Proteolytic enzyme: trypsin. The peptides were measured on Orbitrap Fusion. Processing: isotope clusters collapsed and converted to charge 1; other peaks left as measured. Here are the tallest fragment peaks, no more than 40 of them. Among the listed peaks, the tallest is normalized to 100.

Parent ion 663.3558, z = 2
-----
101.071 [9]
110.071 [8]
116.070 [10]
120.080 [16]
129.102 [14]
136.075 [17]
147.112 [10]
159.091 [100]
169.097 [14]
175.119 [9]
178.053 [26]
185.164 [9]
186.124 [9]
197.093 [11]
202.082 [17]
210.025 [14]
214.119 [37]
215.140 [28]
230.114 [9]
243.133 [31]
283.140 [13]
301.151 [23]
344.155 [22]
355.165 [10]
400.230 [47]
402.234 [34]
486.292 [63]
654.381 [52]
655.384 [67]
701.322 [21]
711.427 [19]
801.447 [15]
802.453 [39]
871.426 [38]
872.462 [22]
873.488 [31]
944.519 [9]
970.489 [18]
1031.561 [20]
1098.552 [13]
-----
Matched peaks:
ion	m/z
y1	175.119
y3	400.230
y6	701.322
y8	871.426
y9	970.489
b2	243.133
a2	215.140
Imm-Q	101.071
First choice: EILVGLGEDPQR
How sure: high, 99%
Alternatives: none found
Formula: C57H96N16O20; Calculated mass: 1324.6987 Da; Share of listed intensity explained: 21%; Bonds covered: 6 of 11; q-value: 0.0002; Residues whose order the peaks leave open: E1-I2, G5-L6, G7-D9, P10-Q11